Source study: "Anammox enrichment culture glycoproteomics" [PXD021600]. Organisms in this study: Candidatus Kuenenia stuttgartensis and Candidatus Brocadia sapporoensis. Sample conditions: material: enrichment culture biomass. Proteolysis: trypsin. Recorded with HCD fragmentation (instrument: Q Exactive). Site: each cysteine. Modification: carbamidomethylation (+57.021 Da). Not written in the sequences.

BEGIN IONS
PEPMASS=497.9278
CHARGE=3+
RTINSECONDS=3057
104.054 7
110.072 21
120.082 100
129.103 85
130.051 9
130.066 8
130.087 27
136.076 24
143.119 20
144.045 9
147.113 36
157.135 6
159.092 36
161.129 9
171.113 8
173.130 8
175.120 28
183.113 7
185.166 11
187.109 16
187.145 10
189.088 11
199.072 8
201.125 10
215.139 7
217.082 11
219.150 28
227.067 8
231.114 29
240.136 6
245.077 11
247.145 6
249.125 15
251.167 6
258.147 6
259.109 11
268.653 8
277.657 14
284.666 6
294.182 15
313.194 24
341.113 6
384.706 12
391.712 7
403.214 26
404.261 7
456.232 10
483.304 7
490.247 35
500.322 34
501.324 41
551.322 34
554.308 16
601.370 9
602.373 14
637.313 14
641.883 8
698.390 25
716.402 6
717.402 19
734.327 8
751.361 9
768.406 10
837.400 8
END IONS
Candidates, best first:
1. RKPGDVDVEW(+15.99)FK, toss-up
Neutral mass: 1490.762 Da
Fragment matches: 120.082 [Imm-F]; 129.103 [y_1-H2O]; 147.113 [y_1]; 159.092 [Imm-W]; 490.247 [b_9-NH3^2]; 130.087 [y_1-NH3]; 554.308 [b_5]; 294.182 [y_2]; 277.657 [b_5^2]; 384.706 [b_7^2]; 768.406 [b_7]; 268.653 [b_5-H2O^2]